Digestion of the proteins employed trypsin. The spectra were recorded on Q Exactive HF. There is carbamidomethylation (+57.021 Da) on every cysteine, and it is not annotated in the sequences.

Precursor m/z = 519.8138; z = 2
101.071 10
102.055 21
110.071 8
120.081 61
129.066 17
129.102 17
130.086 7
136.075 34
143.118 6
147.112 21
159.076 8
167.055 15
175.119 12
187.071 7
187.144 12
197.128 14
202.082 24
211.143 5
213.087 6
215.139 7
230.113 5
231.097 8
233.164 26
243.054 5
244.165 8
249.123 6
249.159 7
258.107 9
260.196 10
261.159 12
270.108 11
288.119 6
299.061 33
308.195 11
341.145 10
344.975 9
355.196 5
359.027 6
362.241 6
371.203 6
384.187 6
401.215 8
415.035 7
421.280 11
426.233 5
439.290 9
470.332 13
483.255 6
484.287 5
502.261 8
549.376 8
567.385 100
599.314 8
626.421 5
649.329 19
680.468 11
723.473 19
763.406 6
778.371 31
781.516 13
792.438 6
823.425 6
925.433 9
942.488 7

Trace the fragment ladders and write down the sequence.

The neutral mass calculated from the precursor m/z 519.8138 and charge 2+ is 1037.613 Da.

y ladder, read from the C-terminal end, beginning with water plus a proton (19.018):
y1 147.112: +128.094 = K
y2 260.196: +113.084 = L/I
y4 470.332: +210.136 = a gap that may be L/I + P (this step gives no order)
y5 567.385: +97.053 = P
y6 680.468: +113.083 = L/I
y7 781.516: +101.048 = T
Difference between MH+ and the last y ion: 257.10 = a gap that may be A + W, or E + Q (this step gives no order)

b series, read from the N-terminus, beginning at a proton (1.007):
b(n) 129.066: +128.059 = a gap that may be Q, or A + G (this step gives no order)
b(n) 258.107: +129.041 = E

Combined: [128.059 Da]ETLP[210.136 Da]LK. These steps give only the mass of each gap. Any L could be I.

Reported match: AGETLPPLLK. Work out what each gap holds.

The gap of 128.059 is AG, calculated 128.059.
The gap of 210.136 is PL, calculated 210.137.
Whole peptide: calculated 1037.612 Da, measured 1037.613.

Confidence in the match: high
Peak annotations: 101.071 (a2) | 102.055 (immonium E) | 129.066 (b2) | 129.102 (y1-H2O) | 130.086 (y1-NH3) | 147.112 (y1) | 230.113 (a3) | 258.107 (b3) | 260.196 (y2) | 270.108 (internal GET-H2O) | 288.119 (internal GET) | 308.195 (internal LPP) | 341.145 (b4-H2O) | 421.280 (internal LPPL) | 470.332 (y4) | 567.385 (y5) | 680.468 (y6) | 781.516 (y7)